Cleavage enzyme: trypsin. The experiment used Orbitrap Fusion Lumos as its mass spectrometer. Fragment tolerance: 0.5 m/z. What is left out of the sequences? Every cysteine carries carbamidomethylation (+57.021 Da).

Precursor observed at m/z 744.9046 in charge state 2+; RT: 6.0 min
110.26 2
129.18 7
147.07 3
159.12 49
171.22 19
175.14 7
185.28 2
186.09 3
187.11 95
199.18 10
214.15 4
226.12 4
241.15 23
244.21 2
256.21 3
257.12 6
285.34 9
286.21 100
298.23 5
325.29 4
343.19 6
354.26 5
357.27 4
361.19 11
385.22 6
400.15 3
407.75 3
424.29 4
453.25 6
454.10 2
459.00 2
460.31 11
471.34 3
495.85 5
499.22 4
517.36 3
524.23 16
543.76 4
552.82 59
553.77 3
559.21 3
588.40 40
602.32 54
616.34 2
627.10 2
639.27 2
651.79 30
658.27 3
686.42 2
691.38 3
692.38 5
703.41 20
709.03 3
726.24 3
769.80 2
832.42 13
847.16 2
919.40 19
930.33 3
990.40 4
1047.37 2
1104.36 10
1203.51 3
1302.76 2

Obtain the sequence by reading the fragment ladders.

The precursor at m/z 744.9046 with charge 2+ has a neutral mass of 1487.795 Da.

y-ion series, C-terminus onward, starting at 19.018 (water plus a proton):
y1 175.14: +156.12 = R
y 361.19: +186.05 = a gap consistent with W, or A + D, or E + G, or S + V
y 460.31: +99.12 = V
y 588.40: +128.09 = K/Q
y 703.41: +115.01 = D
y 832.42: +129.01 = E
y 919.40: +86.98 = S
y 1302.76: +383.36 = unidentified residues
The gap from the last y ion to the whole peptide (MH+) is 186.04, which corresponds to a gap consistent with W, or A + D, or E + G, or S + V

Start at 1.007 (a proton) and follow the b series from the N-terminus:
b 187.11: +186.10 = a gap consistent with W, or A + D, or E + G, or S + V
b 286.21: +99.10 = V
b 385.22: +99.01 = V
b 499.22: +114.00 = perhaps N, or G + G

Between the cleavages of b 499.22 and y 919.40, by the precursor mass: 71.19 = A

Partial sequence: (186.10 Da)VV(114.00 Da)ASED(K/Q)V(186.05 Da)R.

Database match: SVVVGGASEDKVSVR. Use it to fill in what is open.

186.10 Da is SV, whose residues add up to 186.100.
114.00 Da is GG, whose residues add up to 114.043.
186.05 Da is SV, whose residues add up to 186.100.
The whole peptide comes to 1487.794 Da, against 1487.795 measured.

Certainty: 99%
Explained peaks:
a2 159.12
y1 175.14
b2 187.11
y2-H2O 256.21
y2-NH3 257.12
b3 286.21
y3-H2O 343.19
a4 357.27
y3 361.19
b4 385.22
b5-H2O 424.29
y4 460.31
a6 471.34
y9++ 495.85
b6 499.22
y10++ 524.23
y11++ 552.82
y5 588.40
y12++ 602.32
b8-H2O 639.27
y13++ 651.79
y6-NH3 686.42
y6 703.41
y7 832.42
y8 919.40
y13 1302.76